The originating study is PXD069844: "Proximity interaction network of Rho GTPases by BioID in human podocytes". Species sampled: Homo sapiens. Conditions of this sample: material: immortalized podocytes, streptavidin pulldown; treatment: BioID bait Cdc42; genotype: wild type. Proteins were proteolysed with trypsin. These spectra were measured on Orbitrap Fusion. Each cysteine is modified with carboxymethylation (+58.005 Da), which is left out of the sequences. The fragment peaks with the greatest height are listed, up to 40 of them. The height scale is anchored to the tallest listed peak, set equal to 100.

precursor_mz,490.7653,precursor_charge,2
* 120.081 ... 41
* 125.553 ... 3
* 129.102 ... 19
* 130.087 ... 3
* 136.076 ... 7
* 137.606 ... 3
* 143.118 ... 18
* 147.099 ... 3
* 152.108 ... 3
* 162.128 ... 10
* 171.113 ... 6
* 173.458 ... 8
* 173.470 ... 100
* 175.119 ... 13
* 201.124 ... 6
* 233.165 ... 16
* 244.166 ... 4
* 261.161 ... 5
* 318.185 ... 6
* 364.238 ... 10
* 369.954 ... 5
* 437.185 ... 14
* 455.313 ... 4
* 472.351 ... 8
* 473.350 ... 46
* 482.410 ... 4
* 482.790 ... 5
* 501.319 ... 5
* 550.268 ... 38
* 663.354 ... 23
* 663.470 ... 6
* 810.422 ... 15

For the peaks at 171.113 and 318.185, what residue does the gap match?
Delta = 147.072; match: phenylalanine (F) (residue mass 147.068).

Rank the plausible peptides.
GLFILTCR
Match confidence: secure, 99%

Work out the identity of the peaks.
175.119 -> y1 | 437.185 -> y3 | 550.268 -> y4 | 663.354 -> y5 | 810.422 -> y6 | 171.113 -> b2 | 318.185 -> b3 | 143.118 -> a2 | 120.081 -> F immonium

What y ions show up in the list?
y1, y3, y4, y5 and y6.